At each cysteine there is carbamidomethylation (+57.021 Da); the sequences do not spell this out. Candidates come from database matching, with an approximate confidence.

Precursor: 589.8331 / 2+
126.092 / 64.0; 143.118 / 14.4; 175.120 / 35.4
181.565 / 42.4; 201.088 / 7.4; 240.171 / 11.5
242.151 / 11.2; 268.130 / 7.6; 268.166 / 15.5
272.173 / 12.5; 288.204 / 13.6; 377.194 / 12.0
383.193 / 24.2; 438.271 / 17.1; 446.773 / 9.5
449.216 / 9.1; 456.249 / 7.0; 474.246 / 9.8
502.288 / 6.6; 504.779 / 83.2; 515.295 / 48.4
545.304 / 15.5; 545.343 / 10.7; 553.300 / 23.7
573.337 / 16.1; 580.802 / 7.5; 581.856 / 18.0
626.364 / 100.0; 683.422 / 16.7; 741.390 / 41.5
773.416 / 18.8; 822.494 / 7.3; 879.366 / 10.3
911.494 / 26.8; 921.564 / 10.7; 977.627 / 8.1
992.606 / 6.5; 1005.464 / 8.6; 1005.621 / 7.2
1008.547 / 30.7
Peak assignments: y1 = 175.12, y2 = 272.17, y5 = 626.36, y6 = 741.39, y7 = 911.49, y7²⁺ = 456.25, y8 = 1008.55, y8²⁺ = 504.78, b2 = 268.17, b3 = 438.27, b4 = 553.30, a1 = 143.12, a2 = 240.17, int(PK[Acetyl]D) = 383.19, imm K(ac)-NH3 = 126.09
Possible identities:
1. K[Acetyl]PK[Acetyl]DPSK[Acetyl]PR	fairly high, 90%
Modified residues: acetylation on K1, acetylation on K3 and acetylation on K7
Error: +5.2 ppm
Bonds covered: 6 of 8
Order taken from the database: P5-K7

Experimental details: The sample was sourced from Saccharomyces cerevisiae. Sample conditions: material: cells; medium: medium lacking leucine and uracil. For digestion, trypsin was used. Acquisition: HCD on Orbitrap Eclipse.